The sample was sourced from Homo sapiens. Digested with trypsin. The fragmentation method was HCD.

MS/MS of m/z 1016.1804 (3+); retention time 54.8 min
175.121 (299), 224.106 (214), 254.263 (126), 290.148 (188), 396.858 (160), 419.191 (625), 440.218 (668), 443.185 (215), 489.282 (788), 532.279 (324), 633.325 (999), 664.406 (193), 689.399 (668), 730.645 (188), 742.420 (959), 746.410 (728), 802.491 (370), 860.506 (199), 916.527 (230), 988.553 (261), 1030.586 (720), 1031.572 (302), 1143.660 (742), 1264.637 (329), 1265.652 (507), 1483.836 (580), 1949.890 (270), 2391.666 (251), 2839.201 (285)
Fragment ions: y1 = 175.12 | a3 = 290.15 | int DPET = 443.19 | y4 = 489.28 | y6 = 689.40 | y14 2+ = 742.42 | y7 = 802.49 | y8 = 916.53 | y9 = 1030.59 | y10 = 1143.66 | y14 = 1483.84
First choice: GYPN[Deamidated]IDPETDPYVTPGSVINNLSINTVR
Confidence: low, 55%
Alternatives: GYPNIDPETDPYVTPGSVINNLSINTVR via the M+1 peak, very low, 35%
Either deamidation, or the instrument picked a heavier isotope.
From protein: Trinucleotide repeat-containing gene 6A protein (TNRC6A, Q8NDV7); Protein positions: 1620-1647